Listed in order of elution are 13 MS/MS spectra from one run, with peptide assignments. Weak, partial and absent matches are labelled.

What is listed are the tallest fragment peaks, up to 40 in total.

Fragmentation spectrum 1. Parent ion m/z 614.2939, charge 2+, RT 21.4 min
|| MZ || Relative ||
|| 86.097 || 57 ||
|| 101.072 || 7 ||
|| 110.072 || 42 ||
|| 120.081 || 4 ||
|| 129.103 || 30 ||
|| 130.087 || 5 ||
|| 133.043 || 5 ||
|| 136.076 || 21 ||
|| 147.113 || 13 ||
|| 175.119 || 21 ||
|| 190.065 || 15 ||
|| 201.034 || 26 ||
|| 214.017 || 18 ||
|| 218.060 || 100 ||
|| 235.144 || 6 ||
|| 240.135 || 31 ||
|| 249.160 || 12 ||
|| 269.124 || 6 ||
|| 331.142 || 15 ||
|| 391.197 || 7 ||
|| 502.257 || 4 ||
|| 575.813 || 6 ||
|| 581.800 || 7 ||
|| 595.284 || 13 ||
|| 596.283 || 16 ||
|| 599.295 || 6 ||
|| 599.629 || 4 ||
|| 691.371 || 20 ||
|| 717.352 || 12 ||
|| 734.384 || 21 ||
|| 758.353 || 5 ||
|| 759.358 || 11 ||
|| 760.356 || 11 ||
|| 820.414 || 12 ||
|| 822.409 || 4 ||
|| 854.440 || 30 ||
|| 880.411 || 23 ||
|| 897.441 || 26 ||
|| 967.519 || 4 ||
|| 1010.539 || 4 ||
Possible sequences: {"GC[+57.0215]IYSQSNK[+43.0058]K": "about even, 40%"}
Measured neutral mass: 1226.573 Da
Annotation: 147.113 -> y1; 734.384 -> y6; 897.441 -> y7; 1010.539 -> y8; 218.060 -> b2; 331.142 -> b3; 129.103 -> y1-H2O; 130.087 -> y1-NH3; 502.257 -> y4-NH3; 717.352 -> y6-NH3; 880.411 -> y7-NH3; 190.065 -> a2; 86.097 -> L/I immonium; 101.072 -> Q immonium; 133.043 -> C(cam) immonium; 136.076 -> Y immonium

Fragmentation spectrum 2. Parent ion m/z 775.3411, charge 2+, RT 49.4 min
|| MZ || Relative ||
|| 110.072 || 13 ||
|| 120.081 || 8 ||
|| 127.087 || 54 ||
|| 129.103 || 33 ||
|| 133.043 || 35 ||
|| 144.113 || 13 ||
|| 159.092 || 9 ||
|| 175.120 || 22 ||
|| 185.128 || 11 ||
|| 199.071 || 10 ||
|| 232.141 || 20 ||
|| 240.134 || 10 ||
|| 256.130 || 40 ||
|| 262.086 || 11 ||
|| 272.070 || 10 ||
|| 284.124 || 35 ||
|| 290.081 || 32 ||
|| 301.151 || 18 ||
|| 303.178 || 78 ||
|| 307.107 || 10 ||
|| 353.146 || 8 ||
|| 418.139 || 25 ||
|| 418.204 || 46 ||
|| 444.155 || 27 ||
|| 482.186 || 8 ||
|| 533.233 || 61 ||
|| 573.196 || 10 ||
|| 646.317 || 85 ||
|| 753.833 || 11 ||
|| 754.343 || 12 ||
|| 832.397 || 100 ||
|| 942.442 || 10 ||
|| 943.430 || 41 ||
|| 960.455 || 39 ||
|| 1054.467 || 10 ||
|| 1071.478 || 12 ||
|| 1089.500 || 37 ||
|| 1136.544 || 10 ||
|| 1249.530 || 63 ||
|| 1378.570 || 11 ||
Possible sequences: {"K[+43.0058]EC[+57.0215]EQWLDDAGR": "highly likely, 85%", "[+43.0058]-KEC[+57.0215]EQWLDDAGR": "less likely, 5%"}
The peaks do not settle the modification site.
Mods: carbamylation on K1 and carbamidomethylation on C3; Mass error: +3.2 ppm; Matched intensity: 76%; Source protein: Uncharacterized protein (DPMN_026950, A0A9D4RET4); Position in protein: 163-174; Measured neutral mass: 1548.668 Da
Annotation under the best match: 175.120 -> y1; 232.141 -> y2; 303.178 -> y3; 418.204 -> y4; 533.233 -> y5; 646.317 -> y6; 832.397 -> y7; 960.455 -> y8; 1089.500 -> y9; 1249.530 -> y10; 1378.570 -> y11; 301.151 -> b2; 942.442 -> y8-H2O; 943.430 -> y8-NH3; 284.124 -> b2-NH3; 444.155 -> b3-NH3; 573.196 -> b4-NH3; 144.113 -> a1; 262.086 -> int. EC[+57.0215]-CO; 272.070 -> int. EC[+57.0215]-H2O; 290.081 -> int. EC[+57.0215]; 418.139 -> int. C[+57.0215]EQ; 133.043 -> C(cam) immonium; 159.092 -> W immonium

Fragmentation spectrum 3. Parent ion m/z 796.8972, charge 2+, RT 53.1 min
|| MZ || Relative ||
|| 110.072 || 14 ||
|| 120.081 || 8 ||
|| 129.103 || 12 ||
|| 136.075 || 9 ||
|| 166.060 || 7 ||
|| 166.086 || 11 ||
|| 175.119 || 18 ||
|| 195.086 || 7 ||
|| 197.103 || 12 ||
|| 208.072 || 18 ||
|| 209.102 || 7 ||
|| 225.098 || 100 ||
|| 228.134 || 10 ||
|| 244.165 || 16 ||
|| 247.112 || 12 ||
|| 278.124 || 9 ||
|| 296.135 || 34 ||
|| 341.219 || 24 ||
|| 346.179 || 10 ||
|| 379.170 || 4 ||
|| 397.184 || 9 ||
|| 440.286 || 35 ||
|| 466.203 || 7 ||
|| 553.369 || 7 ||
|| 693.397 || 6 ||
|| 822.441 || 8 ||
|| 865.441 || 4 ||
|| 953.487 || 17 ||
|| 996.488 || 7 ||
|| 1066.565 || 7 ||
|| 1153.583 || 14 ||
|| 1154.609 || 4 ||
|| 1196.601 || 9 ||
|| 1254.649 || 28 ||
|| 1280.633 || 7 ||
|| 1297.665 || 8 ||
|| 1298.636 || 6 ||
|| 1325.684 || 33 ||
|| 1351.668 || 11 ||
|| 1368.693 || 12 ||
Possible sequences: no reliable match
Measured neutral mass: 1591.780 Da

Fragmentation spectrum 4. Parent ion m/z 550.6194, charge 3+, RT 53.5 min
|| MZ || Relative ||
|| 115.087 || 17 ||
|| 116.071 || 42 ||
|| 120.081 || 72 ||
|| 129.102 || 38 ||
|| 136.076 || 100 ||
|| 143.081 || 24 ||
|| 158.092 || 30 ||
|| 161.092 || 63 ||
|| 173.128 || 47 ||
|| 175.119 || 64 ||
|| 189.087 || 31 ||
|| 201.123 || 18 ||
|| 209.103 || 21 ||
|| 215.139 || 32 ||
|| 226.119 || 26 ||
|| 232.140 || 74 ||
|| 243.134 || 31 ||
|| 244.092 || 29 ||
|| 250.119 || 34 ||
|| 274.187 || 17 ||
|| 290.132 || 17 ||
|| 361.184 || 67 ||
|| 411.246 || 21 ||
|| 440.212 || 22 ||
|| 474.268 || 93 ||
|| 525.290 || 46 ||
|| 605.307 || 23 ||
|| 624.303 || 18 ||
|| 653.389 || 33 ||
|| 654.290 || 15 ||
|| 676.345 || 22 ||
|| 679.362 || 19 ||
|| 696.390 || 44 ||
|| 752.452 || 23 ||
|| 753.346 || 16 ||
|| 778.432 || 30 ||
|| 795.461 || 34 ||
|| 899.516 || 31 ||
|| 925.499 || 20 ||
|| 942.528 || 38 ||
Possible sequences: {"TSLENYFVK[+43.0058]NHVR": "highly likely, 90%"}
Mods: carbamylation on K9; Mass error: +2.6 ppm; Matched intensity: 55%; Source protein: C-type lectin domain-containing protein (DPMN_160542, A0A9D4ENN9); Position in protein: 374-386; Measured neutral mass: 1648.836 Da
Annotation: 175.119 -> y1; 274.187 -> y2; 411.246 -> y3; 525.290 -> y4; 696.390 -> y5; 795.461 -> y6; 942.528 -> y7; 189.087 -> b2; 158.092 -> y1-NH3; 679.362 -> y5-NH3; 778.432 -> y6-NH3; 925.499 -> y7-NH3; 161.092 -> a2; 173.128 -> int. SL-CO; 201.123 -> int. SL; 215.139 -> int. LE-CO; 243.134 -> int. LE; 244.092 -> int. EN; 120.081 -> F immonium; 136.076 -> Y immonium

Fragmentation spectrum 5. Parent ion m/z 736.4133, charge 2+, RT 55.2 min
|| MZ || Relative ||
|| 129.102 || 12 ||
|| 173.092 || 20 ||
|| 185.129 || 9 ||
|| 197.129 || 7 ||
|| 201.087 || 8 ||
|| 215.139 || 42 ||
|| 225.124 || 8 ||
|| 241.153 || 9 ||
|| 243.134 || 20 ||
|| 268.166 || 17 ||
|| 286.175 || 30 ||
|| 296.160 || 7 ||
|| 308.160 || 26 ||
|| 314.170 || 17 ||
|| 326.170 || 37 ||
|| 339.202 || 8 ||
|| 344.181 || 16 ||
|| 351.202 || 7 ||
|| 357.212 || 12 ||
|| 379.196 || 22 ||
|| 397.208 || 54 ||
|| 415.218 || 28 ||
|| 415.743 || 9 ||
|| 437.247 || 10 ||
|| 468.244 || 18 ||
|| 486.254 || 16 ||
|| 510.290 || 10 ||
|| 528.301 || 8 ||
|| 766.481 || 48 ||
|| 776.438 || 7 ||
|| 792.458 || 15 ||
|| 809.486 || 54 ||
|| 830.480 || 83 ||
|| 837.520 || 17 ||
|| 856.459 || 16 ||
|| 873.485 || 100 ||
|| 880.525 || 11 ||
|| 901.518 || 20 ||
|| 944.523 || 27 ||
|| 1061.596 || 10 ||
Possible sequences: {"EITALAPPTM[+15.9949]K[+43.0058]IK": "more likely than not, 80%", "EITALAPPTM[+15.9949]KIK[+43.0058]": "less likely, 5%"}
The peaks do not settle the modification site.
Measured neutral mass: 1470.812 Da
Annotation under the best match: 776.438 -> y6; 873.485 -> y7; 437.247 -> y7++; 944.523 -> y8; 243.134 -> b2; 344.181 -> b3; 415.218 -> b4; 528.301 -> b5; 129.102 -> y1-H2O; 809.486 -> y7-CH4SO; 856.459 -> y7-NH3; 880.525 -> y8-CH4SO; 225.124 -> b2-H2O; 326.170 -> b3-H2O; 397.208 -> b4-H2O; 510.290 -> b5-H2O; 215.139 -> a2; 173.092 -> int. TA; 185.129 -> int. AL; 268.166 -> int. ITA-H2O; 286.175 -> int. ITA; 296.160 -> int. PPT; 357.212 -> int. TALA

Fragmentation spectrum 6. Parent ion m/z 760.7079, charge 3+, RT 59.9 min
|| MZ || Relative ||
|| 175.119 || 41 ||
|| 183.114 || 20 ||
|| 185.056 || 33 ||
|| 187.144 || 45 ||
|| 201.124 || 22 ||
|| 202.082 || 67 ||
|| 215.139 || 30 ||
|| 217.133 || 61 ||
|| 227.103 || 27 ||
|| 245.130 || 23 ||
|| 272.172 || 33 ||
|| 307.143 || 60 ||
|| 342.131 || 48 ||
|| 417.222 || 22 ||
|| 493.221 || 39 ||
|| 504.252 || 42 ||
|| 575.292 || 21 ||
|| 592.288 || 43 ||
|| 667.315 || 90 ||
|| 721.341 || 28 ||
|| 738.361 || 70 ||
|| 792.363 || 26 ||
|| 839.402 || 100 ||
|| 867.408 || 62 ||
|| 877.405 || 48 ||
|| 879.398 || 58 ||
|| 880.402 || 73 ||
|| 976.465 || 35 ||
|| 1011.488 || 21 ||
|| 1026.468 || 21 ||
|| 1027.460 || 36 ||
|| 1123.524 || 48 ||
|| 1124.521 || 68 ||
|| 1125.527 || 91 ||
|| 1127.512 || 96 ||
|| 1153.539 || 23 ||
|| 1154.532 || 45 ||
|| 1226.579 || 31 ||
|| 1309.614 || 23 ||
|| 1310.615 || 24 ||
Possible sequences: {"TLIEHGDTMEVTLTAYSGGQR at M+1": "almost certain, 99%"}
Mods: none; Matched intensity: 43%; Source protein: Uncharacterized protein (DPMN_059662, A0A9D4HGV9); Position in protein: 286-306; Measured neutral mass: 2279.102 Da (M+1 peak)
Annotation: 175.119 -> y1; 417.222 -> y4; 504.252 -> y5; 667.315 -> y6; 738.361 -> y7; 839.402 -> y8; 215.139 -> b2; 867.408 -> b8; 1127.512 -> b10; 1226.579 -> b11; 721.341 -> y7-NH3; 1309.614 -> b12-H2O; 187.144 -> a2; 202.082 -> int. SGG; 1310.615 -> b12-H2O M+1

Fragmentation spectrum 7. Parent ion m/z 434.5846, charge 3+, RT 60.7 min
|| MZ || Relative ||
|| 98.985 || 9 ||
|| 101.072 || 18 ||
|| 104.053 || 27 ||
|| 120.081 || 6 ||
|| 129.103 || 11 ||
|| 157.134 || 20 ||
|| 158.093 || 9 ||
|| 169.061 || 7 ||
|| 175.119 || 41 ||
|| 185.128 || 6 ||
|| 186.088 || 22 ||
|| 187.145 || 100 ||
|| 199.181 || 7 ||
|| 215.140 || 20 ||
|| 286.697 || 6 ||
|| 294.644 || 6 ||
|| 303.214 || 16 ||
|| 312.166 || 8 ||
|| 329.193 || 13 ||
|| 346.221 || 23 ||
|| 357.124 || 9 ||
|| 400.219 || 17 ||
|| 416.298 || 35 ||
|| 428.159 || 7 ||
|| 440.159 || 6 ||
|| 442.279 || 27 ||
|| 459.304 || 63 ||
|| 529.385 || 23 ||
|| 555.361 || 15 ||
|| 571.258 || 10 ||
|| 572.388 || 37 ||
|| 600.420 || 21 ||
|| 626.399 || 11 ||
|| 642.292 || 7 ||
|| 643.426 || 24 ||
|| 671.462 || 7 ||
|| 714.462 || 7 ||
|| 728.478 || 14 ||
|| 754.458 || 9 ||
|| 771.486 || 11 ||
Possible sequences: {"TIANMGAALIK[+43.0058]R": "highly likely, 90%"}
Mods: carbamylation on K11; Mass error: +2.6 ppm; Matched intensity: 71%; Source protein: Vitellogenin domain-containing protein (DPMN_192633, A0A9D4BFA6); Position in protein: 517-528; Measured neutral mass: 1300.732 Da
Annotation: 175.119 -> y1; 346.221 -> y2; 459.304 -> y3; 572.388 -> y4; 286.697 -> y4++; 643.426 -> y5; 714.462 -> y6; 771.486 -> y7; 215.140 -> b2; 400.219 -> b4; 158.093 -> y1-NH3; 329.193 -> y2-NH3; 442.279 -> y3-NH3; 555.361 -> y4-NH3; 626.399 -> y5-NH3; 754.458 -> y7-NH3; 571.258 -> b6-NH3; 642.292 -> b7-NH3; 187.145 -> a2; 157.134 -> int. IA-CO; 185.128 -> int. IA; 186.088 -> int. AN; 104.053 -> M immonium

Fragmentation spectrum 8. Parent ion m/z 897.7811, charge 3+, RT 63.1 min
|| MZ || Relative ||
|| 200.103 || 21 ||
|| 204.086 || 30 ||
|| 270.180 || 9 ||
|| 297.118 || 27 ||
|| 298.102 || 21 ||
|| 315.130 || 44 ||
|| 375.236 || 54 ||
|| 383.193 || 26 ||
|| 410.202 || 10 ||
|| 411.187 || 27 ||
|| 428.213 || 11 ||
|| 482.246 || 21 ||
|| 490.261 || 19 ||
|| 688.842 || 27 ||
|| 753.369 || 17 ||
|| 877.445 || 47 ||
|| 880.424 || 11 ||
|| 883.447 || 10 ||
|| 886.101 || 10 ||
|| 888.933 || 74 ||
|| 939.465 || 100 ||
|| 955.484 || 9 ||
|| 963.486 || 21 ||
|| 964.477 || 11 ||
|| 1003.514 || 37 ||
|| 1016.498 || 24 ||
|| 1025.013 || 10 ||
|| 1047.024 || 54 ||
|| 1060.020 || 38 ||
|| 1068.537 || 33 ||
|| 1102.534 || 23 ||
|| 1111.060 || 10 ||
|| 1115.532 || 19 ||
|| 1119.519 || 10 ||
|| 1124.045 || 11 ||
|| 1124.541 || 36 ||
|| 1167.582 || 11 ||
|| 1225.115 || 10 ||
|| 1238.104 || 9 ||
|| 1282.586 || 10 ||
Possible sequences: {"QADLQSK[+43.0058]TGTIEAQVDTTRDDISR": "highly likely, 85%"}
Mods: carbamylation on K7; Mass error: +4.0 ppm; Matched intensity: 63%; Measured neutral mass: 2690.321 Da
Annotation: 375.236 -> y3; 490.261 -> y4; 963.486 -> y8; 482.246 -> y8++; 688.842 -> y12++; 753.369 -> y13++; 888.933 -> y16++; 939.465 -> y17++; 1025.013 -> y18++; 1068.537 -> y19++; 200.103 -> b2; 315.130 -> b3; 428.213 -> b4; 880.424 -> y16-NH3++; 1016.498 -> y18-NH3++; 1060.020 -> y19-NH3++; 1124.045 -> y20-NH3++; 1238.104 -> y22-NH3++; 297.118 -> b3-H2O; 298.102 -> b3-NH3; 410.202 -> b4-H2O; 411.187 -> b4-NH3

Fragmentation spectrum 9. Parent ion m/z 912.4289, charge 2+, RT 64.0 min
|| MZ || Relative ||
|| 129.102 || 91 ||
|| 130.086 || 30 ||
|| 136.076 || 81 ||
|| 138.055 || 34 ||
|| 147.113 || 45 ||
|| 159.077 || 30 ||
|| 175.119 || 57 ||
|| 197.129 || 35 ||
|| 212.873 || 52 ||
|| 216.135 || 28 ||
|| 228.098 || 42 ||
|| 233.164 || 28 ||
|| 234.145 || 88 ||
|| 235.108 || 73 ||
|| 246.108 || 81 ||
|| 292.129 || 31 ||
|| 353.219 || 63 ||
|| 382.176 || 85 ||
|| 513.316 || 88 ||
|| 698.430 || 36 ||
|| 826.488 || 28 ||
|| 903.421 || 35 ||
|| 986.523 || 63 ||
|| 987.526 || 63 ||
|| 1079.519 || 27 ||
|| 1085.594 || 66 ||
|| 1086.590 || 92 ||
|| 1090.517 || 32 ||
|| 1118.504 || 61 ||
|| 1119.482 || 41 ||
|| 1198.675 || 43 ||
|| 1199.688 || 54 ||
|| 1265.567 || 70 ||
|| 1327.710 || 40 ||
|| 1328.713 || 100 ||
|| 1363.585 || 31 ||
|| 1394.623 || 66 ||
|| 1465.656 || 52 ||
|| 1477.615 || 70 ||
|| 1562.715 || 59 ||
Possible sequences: {"TGSLAEFSFQSGENISK + a sodium ion in place of a proton (+21.982 Da) (site open)": "highly likely, 90%"}
Source protein: Jacalin-type lectin domain-containing protein (DPMN_032081, A0A9D4M163); Position in protein: 100-116; Measured neutral mass: 1822.843 Da
Annotation: 147.113 -> y1; 234.145 -> y2; 1118.504 -> y10; 1265.567 -> y11; 1394.623 -> y12; 1465.656 -> y13; 159.077 -> b2; 246.108 -> b3; 1363.585 -> b13; 1477.615 -> b14; 129.102 -> y1-H2O; 130.086 -> y1-NH3; 216.135 -> y2-H2O; 228.098 -> b3-H2O; 903.421 -> precursor-H2O++; 382.176 -> int. FSF

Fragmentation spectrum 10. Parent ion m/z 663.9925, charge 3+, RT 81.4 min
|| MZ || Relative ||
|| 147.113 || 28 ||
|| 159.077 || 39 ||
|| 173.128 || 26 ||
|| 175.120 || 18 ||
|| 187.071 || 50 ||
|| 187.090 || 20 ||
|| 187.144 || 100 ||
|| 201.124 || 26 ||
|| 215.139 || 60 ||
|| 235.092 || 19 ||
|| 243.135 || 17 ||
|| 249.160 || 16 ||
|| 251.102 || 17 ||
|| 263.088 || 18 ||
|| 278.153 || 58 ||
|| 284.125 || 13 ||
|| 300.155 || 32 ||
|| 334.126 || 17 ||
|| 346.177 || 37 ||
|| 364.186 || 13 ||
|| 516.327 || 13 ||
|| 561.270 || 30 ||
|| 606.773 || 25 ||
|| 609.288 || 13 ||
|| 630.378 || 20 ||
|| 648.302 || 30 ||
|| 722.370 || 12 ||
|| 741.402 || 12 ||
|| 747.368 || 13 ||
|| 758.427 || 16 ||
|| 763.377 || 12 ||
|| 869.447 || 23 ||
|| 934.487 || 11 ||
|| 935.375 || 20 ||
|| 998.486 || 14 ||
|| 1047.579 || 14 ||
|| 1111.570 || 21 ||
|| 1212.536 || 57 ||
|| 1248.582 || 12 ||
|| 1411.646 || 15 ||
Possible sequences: {"MMAFFLGEGTFQNGLK[+43.0058]R": "about even, 40%"}
Measured neutral mass: 1988.956 Da
Annotation: 175.120 -> y1; 516.327 -> y4; 758.427 -> y6; 263.088 -> b2; 334.126 -> b3; 741.402 -> y6-NH3; 235.092 -> a2

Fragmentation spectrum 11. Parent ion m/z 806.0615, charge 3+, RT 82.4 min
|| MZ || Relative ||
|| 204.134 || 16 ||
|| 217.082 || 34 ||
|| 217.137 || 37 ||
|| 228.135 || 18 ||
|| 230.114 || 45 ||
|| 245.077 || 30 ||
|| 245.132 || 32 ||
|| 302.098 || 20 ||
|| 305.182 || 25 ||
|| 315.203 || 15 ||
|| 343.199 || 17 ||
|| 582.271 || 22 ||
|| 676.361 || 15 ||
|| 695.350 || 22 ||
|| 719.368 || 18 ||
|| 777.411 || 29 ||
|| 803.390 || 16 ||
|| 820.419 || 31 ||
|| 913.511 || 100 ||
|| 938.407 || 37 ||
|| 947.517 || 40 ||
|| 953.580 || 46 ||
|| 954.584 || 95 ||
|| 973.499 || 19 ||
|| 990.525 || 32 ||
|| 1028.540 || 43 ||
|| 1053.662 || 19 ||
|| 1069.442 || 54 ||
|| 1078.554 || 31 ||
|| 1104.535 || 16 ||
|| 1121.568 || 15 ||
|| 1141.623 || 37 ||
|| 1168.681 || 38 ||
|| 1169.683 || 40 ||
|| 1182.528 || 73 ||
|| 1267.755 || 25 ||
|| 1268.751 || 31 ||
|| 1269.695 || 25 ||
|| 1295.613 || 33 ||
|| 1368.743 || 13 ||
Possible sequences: {"DEGWLAEHMLIMGLTNEK[+43.0058]TGK": "highly likely, 90%"}
Mods: carbamylation on K18; Mass error: +2.6 ppm; Matched intensity: 36%; Source protein: phosphoenolpyruvate carboxykinase (GTP) (DPMN_174514, A0A9D4E6I1); Position in protein: 277-297; Measured neutral mass: 2415.163 Da
Annotation: 204.134 -> y2; 305.182 -> y3; 719.368 -> y6; 820.419 -> y7; 990.525 -> y9; 1121.568 -> y10; 245.077 -> b2; 302.098 -> b3; 938.407 -> b8; 1069.442 -> b9; 1182.528 -> b10; 1295.613 -> b11; 803.390 -> y7-NH3; 973.499 -> y9-NH3; 1104.535 -> y10-NH3; 217.082 -> a2

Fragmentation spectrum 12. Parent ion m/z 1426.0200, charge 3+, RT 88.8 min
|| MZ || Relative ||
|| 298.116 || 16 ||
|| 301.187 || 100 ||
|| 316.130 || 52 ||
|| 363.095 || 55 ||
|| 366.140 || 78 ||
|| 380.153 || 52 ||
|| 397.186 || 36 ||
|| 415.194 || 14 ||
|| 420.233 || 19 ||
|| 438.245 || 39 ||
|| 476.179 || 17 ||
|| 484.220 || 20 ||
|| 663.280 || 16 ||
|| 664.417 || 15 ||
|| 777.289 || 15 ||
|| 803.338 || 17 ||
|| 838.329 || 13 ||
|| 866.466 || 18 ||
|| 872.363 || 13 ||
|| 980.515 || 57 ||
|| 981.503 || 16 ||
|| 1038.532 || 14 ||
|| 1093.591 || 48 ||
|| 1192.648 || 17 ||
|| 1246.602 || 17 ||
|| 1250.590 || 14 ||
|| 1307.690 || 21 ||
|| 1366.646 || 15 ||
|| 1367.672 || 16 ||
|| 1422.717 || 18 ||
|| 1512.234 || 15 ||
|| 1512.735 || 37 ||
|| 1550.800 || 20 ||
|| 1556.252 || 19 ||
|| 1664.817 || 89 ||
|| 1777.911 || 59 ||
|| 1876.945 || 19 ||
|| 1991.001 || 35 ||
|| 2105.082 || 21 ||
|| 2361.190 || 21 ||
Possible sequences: {"EWVSC[+57.0215]DLQFSPWTYDGTVINVINQDDVLNSDLLHPGK at M+1": "about even, 55%", "EWVSC[+57.0215]DLQFSPWTYDGTVIN[+0.9840]VINQDDVLNSDLLHPGK": "about even, 45%"}
A deamidated peptide is hard to tell from a heavier isotope of the unmodified one.
Source protein: Neurotransmitter-gated ion-channel ligand-binding domain-containing protein (DPMN_084152, A0A9D3YCL8); Position in protein: 154-190; Measured neutral mass: 4275.038 Da (M+1 peak)
Annotation under the best match: 301.187 -> y3; 438.245 -> y4; 664.417 -> y6; 866.466 -> y8; 980.515 -> y9; 1093.591 -> y10; 1192.648 -> y11; 1307.690 -> y12; 1422.717 -> y13; 1550.800 -> y14; 1664.817 -> y15; 1777.911 -> y16; 1876.945 -> y17; 1991.001 -> y18; 1512.234 -> y27++; 316.130 -> b2; 415.194 -> b3; 777.289 -> b6; 420.233 -> y4-H2O; 298.116 -> b2-H2O; 397.186 -> b3-H2O; 484.220 -> b4-H2O; 872.363 -> b7-H2O; 363.095 -> int. SC[+57.0215]D; 476.179 -> int. SC[+57.0215]DL; 1512.735 -> y27++ M+1

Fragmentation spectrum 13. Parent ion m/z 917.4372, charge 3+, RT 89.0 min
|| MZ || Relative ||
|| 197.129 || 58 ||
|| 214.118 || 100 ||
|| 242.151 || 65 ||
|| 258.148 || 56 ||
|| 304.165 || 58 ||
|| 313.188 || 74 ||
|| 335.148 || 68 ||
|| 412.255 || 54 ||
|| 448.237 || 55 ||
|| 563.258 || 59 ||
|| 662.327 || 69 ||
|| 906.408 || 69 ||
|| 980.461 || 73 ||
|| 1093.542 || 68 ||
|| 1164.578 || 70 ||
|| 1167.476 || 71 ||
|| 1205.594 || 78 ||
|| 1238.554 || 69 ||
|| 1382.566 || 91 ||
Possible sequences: {"NVVVGGVVYYM[+15.9949]GIGSAC[+57.0215]TEDVDIC[+57.0215]R at M+1": "highly likely, 90%"}
Mods: oxidation on M11, carbamidomethylation on C17 and carbamidomethylation on C24; Matched intensity: 54%; Source protein: Apple domain-containing protein (DPMN_062230, A0A9D4C9F4); Position in protein: 168-192; Measured neutral mass: 2749.290 Da (M+1 peak)
Annotation: 335.148 -> y2; 448.237 -> y3; 563.258 -> y4; 662.327 -> y5; 906.408 -> y7; 1167.476 -> y9; 1382.566 -> y12; 214.118 -> b2; 313.188 -> b3; 412.255 -> b4

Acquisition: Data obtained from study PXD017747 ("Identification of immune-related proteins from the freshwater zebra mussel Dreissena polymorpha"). The material is from Dreissena polymorpha. The protease here was trypsin. The measurements were made on Q Exactive HF.